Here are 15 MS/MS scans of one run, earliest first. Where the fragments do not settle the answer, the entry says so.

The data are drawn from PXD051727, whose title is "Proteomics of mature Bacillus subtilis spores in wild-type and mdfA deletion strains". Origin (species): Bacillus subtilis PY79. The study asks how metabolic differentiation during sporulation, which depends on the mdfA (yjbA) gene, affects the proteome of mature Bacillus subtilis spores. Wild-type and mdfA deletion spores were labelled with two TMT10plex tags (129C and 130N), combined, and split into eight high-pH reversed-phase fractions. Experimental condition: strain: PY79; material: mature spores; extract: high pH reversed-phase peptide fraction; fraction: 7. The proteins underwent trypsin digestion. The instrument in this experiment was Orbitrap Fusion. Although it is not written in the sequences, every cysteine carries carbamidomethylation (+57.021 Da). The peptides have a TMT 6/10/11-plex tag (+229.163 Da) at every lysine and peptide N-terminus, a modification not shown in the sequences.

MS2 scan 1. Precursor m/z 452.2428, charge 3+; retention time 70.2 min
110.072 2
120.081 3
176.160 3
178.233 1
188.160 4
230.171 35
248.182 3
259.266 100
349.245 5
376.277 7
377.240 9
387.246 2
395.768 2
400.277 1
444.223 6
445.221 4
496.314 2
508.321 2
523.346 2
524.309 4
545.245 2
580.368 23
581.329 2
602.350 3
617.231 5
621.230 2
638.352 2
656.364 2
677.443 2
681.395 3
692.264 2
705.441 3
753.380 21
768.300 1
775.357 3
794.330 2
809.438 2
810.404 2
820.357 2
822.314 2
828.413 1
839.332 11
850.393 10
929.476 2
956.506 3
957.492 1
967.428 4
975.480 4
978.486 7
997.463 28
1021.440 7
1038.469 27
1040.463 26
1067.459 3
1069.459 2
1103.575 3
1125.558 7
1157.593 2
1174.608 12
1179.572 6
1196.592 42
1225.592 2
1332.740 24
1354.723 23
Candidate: FFGGDGFK plus a sodium ion in place of a proton (+21.982 Da), site not determined
How sure: uncertain, 40%
Alternative assignments: none found
Annotation: y1 +K = 376.277; y2 +F = 523.346; y3 +G = 580.368; y7 = 978.486; b1 +F = 377.240; b2 +F = 524.309; b3 +G = 581.329; b4 +G = 638.352; b5 +D(+21.98) = 775.357; a1 = 349.245; a2 = 496.314; parent = 1354.723; F immonium = 120.081; tag ion = 230.171

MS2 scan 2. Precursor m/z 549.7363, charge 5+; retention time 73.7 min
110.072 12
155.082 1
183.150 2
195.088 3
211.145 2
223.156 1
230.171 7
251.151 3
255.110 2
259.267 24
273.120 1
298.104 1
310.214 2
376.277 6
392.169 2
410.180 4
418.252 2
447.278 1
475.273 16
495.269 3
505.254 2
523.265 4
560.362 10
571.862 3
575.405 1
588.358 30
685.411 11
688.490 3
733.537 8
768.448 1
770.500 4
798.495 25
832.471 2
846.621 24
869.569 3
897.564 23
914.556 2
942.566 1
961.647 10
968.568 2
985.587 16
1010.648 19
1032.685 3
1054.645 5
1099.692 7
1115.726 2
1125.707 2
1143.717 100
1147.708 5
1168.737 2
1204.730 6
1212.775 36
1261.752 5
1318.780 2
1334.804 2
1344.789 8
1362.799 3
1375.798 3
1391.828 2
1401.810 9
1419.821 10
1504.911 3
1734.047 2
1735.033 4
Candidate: STGLPLVLHGGTGIPT(-18.01)ADIKK
How sure: probable, 90%
Alternative assignments: none found
Modified residues: dehydration on T16 | Explained intensity: 62% | Protein: Probable fructose-bisphosphate aldolase (fbaA, P13243)
Annotation: y1 +K = 376.277; y2 +K = 733.537; y3 +I = 846.621; y4 +D = 961.647; y5 +A = 1032.685; y6 +T(-18.01) = 1115.726; y7 +P = 1212.775; y13 = 1735.033; b2 +ST = 418.252; b3 +G = 475.273; b4 +L = 588.358; b5 +P = 685.411; b6 +L = 798.495; b7 +V = 897.564; b8 +L = 1010.648; b9 +H = 1147.708; b10 +G = 1204.730; b11 +G = 1261.752; b12 +T = 1362.799; b13 +G = 1419.821; b12-H2O = 1344.789; b13-H2O = 1401.810; a3 = 447.278; a4 = 560.362; a6 = 770.500; a7 = 869.569; a12 = 1334.804; a13 = 1391.828; T(-18.01)A internal = 155.082; LP-CO internal = 183.150; HG internal = 195.088; LP internal = 211.145; LH-CO internal = 223.156; LH internal = 251.151; GGTG internal = 273.120; PLV internal = 310.214; H immonium = 110.072; tag ion = 230.171

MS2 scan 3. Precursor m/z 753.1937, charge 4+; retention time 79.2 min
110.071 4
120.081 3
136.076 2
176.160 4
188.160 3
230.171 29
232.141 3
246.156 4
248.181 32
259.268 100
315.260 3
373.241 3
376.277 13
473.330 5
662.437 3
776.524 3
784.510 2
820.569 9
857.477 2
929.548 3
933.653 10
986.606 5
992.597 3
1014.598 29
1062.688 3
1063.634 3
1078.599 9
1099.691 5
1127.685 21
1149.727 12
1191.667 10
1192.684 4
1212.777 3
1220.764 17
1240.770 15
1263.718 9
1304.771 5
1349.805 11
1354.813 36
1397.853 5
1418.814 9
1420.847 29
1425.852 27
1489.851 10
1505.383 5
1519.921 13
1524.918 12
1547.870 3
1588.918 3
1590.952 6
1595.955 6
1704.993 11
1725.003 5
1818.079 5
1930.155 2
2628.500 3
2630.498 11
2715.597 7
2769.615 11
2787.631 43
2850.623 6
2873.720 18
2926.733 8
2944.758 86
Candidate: M(+15.99)NKTELINAVAEASELSKK with an M+1 precursor
How sure: secure, 99%
Alternative assignments: none found
Modified residues: oxidation on M1 | Explained intensity: 46% | Protein: DNA-binding protein HU 1 (hbs, P08821)
Annotation: y1 +K = 376.277; y3 +SK = 820.569; y4 +L = 933.653; y5 +E = 1062.688; y6 +S = 1149.727; y7 +A = 1220.764; y8 +E = 1349.805; y9 +A = 1420.847; y10 +V = 1519.921; y11 +A = 1590.952; y12 +N = 1704.993; y13 +I = 1818.079; b5 = 1078.599; b7 +LI = 1304.771; b8 +N = 1418.814; b9 +A = 1489.851; b10 +V = 1588.918; b3-CH4SO = 784.510; b5-CH4SO = 1014.598; b6-CH4SO = 1127.685; b7-CH4SO = 1240.770; b8-CH4SO = 1354.813; b9-CH4SO = 1425.852; b10-CH4SO = 1524.918; b11-CH4SO = 1595.955; b12-CH4SO = 1725.003; tag ion = 230.171

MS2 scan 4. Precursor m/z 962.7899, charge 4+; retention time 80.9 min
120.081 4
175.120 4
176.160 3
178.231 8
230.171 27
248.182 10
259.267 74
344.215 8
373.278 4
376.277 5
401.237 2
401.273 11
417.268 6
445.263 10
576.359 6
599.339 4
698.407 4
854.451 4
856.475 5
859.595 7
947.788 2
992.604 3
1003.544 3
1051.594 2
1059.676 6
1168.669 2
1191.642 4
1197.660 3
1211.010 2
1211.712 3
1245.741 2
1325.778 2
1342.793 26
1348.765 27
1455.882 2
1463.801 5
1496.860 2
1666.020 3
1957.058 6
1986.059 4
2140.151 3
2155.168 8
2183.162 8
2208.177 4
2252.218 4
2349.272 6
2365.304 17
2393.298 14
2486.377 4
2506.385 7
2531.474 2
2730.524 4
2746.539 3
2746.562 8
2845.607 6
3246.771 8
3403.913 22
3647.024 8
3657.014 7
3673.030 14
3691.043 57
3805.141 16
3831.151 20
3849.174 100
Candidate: no confident match

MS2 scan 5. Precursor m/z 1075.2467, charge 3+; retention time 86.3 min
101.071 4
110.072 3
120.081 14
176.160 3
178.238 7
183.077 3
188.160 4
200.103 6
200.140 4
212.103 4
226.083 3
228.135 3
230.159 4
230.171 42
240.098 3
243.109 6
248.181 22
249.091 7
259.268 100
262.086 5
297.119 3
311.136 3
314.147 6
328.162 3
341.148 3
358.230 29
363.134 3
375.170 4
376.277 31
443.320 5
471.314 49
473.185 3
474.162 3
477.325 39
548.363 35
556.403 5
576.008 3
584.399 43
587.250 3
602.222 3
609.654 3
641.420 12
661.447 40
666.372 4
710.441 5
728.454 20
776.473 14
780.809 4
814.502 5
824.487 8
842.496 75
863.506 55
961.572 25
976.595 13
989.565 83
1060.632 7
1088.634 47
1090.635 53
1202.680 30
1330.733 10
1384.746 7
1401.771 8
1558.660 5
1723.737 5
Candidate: QLIGSNFVNQAQQTM(+15.99)NINISDLATK with an M+1 precursor
How sure: probable, 95%
Alternative assignments: none found
Modified residues: oxidation on M15 | Explained intensity: 82% | Protein: Putative transport protein YubA (yubA, O32086)
Annotation: y1 +K = 376.277; y2 +T = 477.325; y3 +A = 548.363; y4 +L = 661.447; y5 +D = 776.473; y6 +S = 863.506; y7 +I = 976.595; y8 +N = 1090.635; b1 +Q = 358.230; b2 +L = 471.314; b3 +I = 584.399; b4 +G = 641.420; b5 +S = 728.454; b6 +N = 842.496; b7 +F = 989.565; b8 +V = 1088.634; b9 +N = 1202.680; b10 +Q = 1330.733; b11 +A = 1401.771; y2-H2O++ = 230.159; b5-H2O = 710.441; b6-H2O = 824.487; b11-NH3 = 1384.746; a2 = 443.320; a3 = 556.403; a6 = 814.502; a7 = 961.572; a8 = 1060.632; QA internal = 200.103; NI-CO internal = 200.140; NI internal = 228.135; NQ internal = 243.109; TM(+15.99) internal = 249.091; M(+15.99)N internal = 262.086; NQA internal = 314.147; QAQ internal = 328.162; TM(+15.99)N internal = 363.134; M(+15.99)NI internal = 375.170; Q immonium = 101.071; F immonium = 120.081; tag ion = 230.171

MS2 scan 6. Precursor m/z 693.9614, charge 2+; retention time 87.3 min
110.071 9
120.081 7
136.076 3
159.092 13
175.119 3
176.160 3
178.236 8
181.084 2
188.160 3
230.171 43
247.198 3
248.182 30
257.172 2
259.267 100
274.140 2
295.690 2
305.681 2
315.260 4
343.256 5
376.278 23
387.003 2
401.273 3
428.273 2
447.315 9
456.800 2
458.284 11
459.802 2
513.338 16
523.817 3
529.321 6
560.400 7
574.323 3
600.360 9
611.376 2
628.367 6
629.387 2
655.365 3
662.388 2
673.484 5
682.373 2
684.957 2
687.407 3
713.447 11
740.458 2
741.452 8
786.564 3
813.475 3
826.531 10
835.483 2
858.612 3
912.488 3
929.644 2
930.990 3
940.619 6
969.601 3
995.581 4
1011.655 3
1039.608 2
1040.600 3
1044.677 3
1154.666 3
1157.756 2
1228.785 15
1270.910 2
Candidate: LDAALLLAK with an M+1 precursor
How sure: secure, 99%
Alternative assignments: none found
Modified residues: only the fixed ones | Explained intensity: 35% | Protein: DNA polymerase III subunit delta' (holB, P37540)
Annotation: y1 +K = 376.278; y2 +A = 447.315; y3 +L = 560.400; y4 +L = 673.484; y5 +L = 786.564; b1 +L = 343.256; b2 +D = 458.284; b3 +A = 529.321; b4 +A = 600.360; b5 +L = 713.447; b6 +L = 826.531; y8-H2O++ = 513.338; a1 = 315.260; parent-NH3++ = 684.957; tag ion = 230.171

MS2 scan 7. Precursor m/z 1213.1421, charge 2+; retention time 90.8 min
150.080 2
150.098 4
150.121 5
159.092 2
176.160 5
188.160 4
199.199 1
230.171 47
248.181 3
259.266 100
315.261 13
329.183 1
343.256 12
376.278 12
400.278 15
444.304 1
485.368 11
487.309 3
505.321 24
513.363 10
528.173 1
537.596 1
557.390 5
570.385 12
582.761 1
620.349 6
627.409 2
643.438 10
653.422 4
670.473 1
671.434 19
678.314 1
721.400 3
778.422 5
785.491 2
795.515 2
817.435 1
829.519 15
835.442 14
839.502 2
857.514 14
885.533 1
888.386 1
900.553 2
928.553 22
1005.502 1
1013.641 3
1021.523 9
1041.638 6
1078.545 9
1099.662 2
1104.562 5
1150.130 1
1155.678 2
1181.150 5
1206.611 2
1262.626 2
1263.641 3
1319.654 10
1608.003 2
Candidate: IGLGTWAIGGTM(+15.99)WGGTDEK with an M+1 precursor
How sure: secure, 98%
Alternative assignments: none found
Modified residues: oxidation on M12 | Explained intensity: 65% | Protein: Aldo-keto reductase YhdN (yhdN, P80874)
Annotation: y1 +K = 376.278; y2 +E = 505.321; y3 +D = 620.349; y4 +T = 721.400; y5 +G = 778.422; y6 +G = 835.442; y7 +W = 1021.523; b1 +I = 343.256; b2 +G = 400.278; b3 +L = 513.363; b4 +G = 570.385; b5 +T = 671.434; b6 +W = 857.514; b7 +A = 928.553; b8 +I = 1041.638; b10 +GG = 1155.678; y2-H2O = 487.309; y6-H2O = 817.435; y8-CH4SO = 1104.562; y10-CH4SO = 1262.626; y11-CH4SO = 1319.654; b5-H2O = 653.422; b6-H2O = 839.502; a1 = 315.261; a3 = 485.368; a5 = 643.438; a6 = 829.519; a7 = 900.553; a8 = 1013.641; GLGT internal = 329.183; W immonium = 159.092; tag ion = 230.171

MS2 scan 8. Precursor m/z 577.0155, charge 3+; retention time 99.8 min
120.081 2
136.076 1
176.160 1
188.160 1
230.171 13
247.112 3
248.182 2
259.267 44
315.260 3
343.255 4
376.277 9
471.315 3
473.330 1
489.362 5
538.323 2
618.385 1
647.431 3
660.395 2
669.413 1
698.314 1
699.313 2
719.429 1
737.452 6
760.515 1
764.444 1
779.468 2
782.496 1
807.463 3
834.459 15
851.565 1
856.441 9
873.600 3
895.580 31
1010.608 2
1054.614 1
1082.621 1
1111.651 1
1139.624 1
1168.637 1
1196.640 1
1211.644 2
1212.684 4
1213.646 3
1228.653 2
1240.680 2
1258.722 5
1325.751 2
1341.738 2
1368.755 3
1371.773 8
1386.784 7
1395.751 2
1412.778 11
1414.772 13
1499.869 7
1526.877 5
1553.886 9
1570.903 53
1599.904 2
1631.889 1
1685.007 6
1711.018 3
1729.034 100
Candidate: LQFTDILGTIK with a sodium ion in place of a proton (+21.982 Da) (unlocalised)
How sure: probable, 90%
Alternative assignments: none found
Protein: Glutamine synthetase (glnA, P12425)
Annotation: y1 +K = 376.277; y2 +I = 489.362; y4 +GT = 647.431; y5 +L = 760.515; y6 +I = 873.600; y7 +D(+21.98) = 1010.608; y8 +T = 1111.651; y9 +F = 1258.722; y10 +Q = 1386.784; b1 +L = 343.255; b2 +Q = 471.315; b3 +F = 618.385; b4 +T = 719.429; b5 +D(+21.98) = 856.441; b8 +ILG = 1139.624; b9 +T = 1240.680; a1 = 315.260; a9 = 1212.684; parent = 1729.034; F immonium = 120.081; tag ion = 230.171

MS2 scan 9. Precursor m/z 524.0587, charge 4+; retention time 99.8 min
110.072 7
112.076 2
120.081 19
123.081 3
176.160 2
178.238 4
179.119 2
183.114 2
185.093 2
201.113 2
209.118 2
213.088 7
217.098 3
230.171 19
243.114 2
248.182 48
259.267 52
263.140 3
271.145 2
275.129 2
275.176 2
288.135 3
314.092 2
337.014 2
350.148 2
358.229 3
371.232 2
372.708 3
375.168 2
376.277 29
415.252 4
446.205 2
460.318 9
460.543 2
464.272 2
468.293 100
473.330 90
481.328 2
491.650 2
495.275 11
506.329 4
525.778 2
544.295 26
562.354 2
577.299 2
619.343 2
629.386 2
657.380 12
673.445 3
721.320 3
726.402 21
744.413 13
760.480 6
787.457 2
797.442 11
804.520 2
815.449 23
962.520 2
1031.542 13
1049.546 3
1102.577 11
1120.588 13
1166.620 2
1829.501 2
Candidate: QGEISAFSAIVSSLPK with an M+1 precursor
How sure: secure, 99%
Alternative assignments: none found
Modified residues: only the fixed ones | Explained intensity: 51% | Protein: Ribosomal RNA small subunit methyltransferase E (rsmE, P54461)
Annotation: y1 +K = 376.277; y2 +P = 473.330; y4 +SL = 673.445; y5 +S = 760.480; b1 +Q = 358.229; b2 +G = 415.252; b3 +E = 544.295; b4 +I = 657.380; b5 +S = 744.413; b6 +A = 815.449; b7 +F = 962.520; b8 +S = 1049.546; b9 +A = 1120.588; b5-H2O = 726.402; b6-H2O = 797.442; b8-H2O = 1031.542; b9-H2O = 1102.577; a4 = 629.386; a6 = 787.457; SAIV internal = 371.232; F immonium = 120.081; tag ion = 230.171

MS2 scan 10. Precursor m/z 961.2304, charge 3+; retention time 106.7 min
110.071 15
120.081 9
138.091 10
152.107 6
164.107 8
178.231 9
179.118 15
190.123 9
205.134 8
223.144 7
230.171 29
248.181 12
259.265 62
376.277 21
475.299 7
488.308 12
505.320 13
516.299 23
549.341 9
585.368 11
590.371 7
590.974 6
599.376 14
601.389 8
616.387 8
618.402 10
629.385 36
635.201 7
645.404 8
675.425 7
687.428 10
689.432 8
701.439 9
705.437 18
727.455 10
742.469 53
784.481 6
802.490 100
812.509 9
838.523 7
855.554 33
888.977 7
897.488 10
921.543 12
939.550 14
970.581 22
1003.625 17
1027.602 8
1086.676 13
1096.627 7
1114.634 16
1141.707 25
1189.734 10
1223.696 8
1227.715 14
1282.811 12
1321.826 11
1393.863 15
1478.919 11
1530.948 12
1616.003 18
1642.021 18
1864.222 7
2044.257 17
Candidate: TANILLN(+0.98)GSLIGFIGQVHPSLEK with an M+1 precursor
How sure: probable, 90%
Alternative assignments: none found
Modified residues: deamidation on N7 | Explained intensity: 52% | Protein: Phenylalanine--tRNA ligase beta subunit (pheT, P17922)
Annotation: y1 +K = 376.277; y2 +E = 505.320; y3 +L = 618.402; y4 +S = 705.437; y5 +P = 802.490; y6 +H = 939.550; y9 +GQV = 1223.696; b3 +TAN = 516.299; b4 +I = 629.385; b5 +L = 742.469; b6 +L = 855.554; b7 +N(+0.98) = 970.581; b8 +G = 1027.602; b9 +S = 1114.634; b10 +L = 1227.715; y4-H2O = 687.428; y5-H2O = 784.481; y6-H2O = 921.543; b6-NH3 = 838.523; b9-H2O = 1096.627; a3 = 488.308; a4 = 601.389; H immonium = 110.071; F immonium = 120.081; tag ion = 230.171

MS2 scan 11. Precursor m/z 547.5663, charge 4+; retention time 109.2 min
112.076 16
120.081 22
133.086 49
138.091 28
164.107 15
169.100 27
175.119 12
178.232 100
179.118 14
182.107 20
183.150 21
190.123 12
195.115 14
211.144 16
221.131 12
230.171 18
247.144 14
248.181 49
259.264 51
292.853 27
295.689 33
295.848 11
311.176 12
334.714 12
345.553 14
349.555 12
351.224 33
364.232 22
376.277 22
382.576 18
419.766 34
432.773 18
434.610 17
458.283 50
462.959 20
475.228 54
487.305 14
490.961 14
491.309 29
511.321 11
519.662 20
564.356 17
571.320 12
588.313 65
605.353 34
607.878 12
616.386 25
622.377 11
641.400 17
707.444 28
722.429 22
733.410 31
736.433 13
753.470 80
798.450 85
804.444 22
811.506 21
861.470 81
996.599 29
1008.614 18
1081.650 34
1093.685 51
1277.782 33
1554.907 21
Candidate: DLFQAGLTTIVPIIGGGER with an M+1 precursor
How sure: secure, 99%
Alternative assignments: none found
Modified residues: only the fixed ones | Explained intensity: 27% | Protein: Global transcriptional regulator CodY (codY, P39779)
Annotation: y1 +R = 175.119; y5 = 475.228; y6 +I = 588.313; y8 +PI = 798.450; b2 +DL = 458.283; b3 +F = 605.353; b4 +Q = 733.410; b5 +A = 804.444; b6 +G = 861.470; F immonium = 120.081; tag ion = 230.171

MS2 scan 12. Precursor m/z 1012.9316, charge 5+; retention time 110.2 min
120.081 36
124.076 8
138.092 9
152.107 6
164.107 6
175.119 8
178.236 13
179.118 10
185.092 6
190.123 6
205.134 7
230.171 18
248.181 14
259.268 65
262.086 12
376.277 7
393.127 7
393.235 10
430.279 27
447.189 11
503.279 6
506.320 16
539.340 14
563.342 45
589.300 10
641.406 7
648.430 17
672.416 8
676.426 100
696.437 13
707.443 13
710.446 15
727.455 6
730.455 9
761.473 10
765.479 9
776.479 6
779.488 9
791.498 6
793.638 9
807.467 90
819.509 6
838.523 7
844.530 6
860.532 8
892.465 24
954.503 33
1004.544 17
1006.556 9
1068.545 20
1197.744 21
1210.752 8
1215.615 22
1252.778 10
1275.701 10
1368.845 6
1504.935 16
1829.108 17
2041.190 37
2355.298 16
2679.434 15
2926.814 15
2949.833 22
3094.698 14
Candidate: YIGIMM(+15.99)NFFGVPSFDGIFVEGHNAEPDKAQQIKEDAIAR with an M+2 precursor
How sure: probable, 85%
Alternative assignments: YIGIMM(+15.99)NFFGVPSFDGIFVEGHN(+0.98)AEPDKAQQIKEDAIAR with an M+1 precursor - outside chance, 5%
Deamidation and a 13C precursor both add about 1 Da.
Modified residues: oxidation on M6 | Explained intensity: 55% | Protein: FMN-dependent NADH:quinone oxidoreductase 2 (azoR2, O32224)
Annotation under the best match: y1 +R = 175.119; y4 +AIA = 430.279; y12 = 1829.108; y14 +PD = 2041.190; y17 +NAE = 2355.298; y24 = 3094.698; b1 +Y = 393.235; b2 +I = 506.320; b3 +G = 563.342; b4 +I = 676.426; b5 +M = 807.467; b6 +M(+15.99) = 954.503; b7 +N = 1068.545; b8 +F = 1215.615; b7-CH4SO = 1004.544; a4 = 648.430; PS internal = 185.092; M(+15.99)N internal = 262.086; MM(+15.99)N internal = 393.127; PSFD internal = 447.189; F immonium = 120.081; tag ion = 230.171

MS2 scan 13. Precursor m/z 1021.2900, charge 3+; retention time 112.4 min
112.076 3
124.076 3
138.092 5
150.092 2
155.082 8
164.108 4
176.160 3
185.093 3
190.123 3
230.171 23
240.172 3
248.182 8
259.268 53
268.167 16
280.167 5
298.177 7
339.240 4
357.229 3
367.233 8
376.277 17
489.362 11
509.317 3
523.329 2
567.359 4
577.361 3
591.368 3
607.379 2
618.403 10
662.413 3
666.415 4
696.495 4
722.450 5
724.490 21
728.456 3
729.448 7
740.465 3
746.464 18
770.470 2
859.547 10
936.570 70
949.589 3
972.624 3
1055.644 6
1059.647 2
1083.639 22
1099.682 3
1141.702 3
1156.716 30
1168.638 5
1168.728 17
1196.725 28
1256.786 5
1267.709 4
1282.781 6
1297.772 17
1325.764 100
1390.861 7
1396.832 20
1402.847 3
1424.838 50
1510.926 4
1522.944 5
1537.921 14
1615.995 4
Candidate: HKPDFIEVLPGIVPSLIQEIK with an M+2 precursor
How sure: secure, 99%
Alternative assignments: none found
Modified residues: only the fixed ones | Explained intensity: 75% | Protein: Glycerol uptake operon antiterminator regulatory protein (glpP, P30300)
Annotation: y1 +K = 376.277; y2 +I = 489.362; y3 +E = 618.403; y4 +Q = 746.464; y5 +I = 859.547; y6 +L = 972.624; y8 +PS = 1156.716; y12 = 1522.944; b1 +H = 367.233; b2 +K = 724.490; b4 +PD = 936.570; b5 +F = 1083.639; b6 +I = 1196.725; b7 +E = 1325.764; b8 +V = 1424.838; b9 +L = 1537.921; y4-H2O = 728.456; a1 = 339.240; a2 = 696.495; a5 = 1055.644; a6 = 1168.728; a7 = 1297.772; a8 = 1396.832; PG internal = 155.082; PS internal = 185.093; LPG internal = 268.167; PSL-H2O internal = 280.167; PSL internal = 298.177; tag ion = 230.171

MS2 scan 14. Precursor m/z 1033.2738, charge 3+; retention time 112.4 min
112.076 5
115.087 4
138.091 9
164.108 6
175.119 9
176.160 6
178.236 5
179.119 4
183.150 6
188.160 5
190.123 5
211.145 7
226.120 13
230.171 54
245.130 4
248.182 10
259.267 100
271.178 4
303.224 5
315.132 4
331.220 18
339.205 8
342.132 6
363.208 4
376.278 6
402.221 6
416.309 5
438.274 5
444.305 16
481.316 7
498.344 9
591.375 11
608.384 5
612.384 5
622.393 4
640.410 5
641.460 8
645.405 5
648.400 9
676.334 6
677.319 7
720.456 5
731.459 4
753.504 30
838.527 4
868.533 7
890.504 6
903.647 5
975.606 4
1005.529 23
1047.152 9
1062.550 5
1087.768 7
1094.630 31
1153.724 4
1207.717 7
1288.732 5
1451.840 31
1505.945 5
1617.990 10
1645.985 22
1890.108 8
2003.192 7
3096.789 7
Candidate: TIFGNQN(+0.98)GLLKPFLPEDLAAPIIR with an M+1 precursor
How sure: probable, 90%
Alternative assignments: none found
Modified residues: deamidation on N7 | Explained intensity: 55% | Protein: Putative acetyl-CoA C-acetyltransferase YhfS (yhfS, O07618)
Annotation: y1 +R = 175.119; y4 +PII = 498.344; y7 +LAA = 753.504; y8 +D = 868.533; y10 +PE = 1094.630; y11 +L = 1207.717; y13 +PF = 1451.840; b1 +T = 331.220; b2 +I = 444.305; b3 +F = 591.375; b4 +G = 648.400; b6 +NQ = 890.504; b7 +N(+0.98) = 1005.529; b8 +G = 1062.550; b10 +LL = 1288.732; b11 +K = 1645.985; b13 +PF = 1890.108; b14 +L = 2003.192; y2-NH3 = 271.178; y4-NH3 = 481.316; a1 = 303.224; a2 = 416.309; a11 = 1617.990; LP-CO internal = 183.150; LP internal = 211.145; PF internal = 245.130; PED internal = 342.132; GLLK internal = 641.460; tag ion = 230.171

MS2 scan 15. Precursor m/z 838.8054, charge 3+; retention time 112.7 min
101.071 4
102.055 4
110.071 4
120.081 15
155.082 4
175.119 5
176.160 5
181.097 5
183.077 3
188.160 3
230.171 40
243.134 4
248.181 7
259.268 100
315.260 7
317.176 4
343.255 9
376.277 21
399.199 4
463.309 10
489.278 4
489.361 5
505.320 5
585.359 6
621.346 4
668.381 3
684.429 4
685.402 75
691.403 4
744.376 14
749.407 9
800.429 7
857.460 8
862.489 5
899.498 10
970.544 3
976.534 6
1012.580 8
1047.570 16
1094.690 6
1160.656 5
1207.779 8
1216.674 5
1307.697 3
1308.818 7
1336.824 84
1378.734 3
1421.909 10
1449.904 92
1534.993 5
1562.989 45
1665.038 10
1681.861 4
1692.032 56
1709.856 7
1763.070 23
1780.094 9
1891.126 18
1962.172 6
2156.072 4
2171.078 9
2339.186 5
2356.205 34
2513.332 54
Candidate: EGAEQIISEIQNQLQNLK with an M+1 precursor
How sure: uncertain, 45%
Alternative assignments: none found
Annotation: y1 +K = 376.277; y2 +L = 489.361; b5 = 744.376; b6 +I = 857.460; b7 +I = 970.544; Q immonium = 101.071; E immonium = 102.055; tag ion = 230.171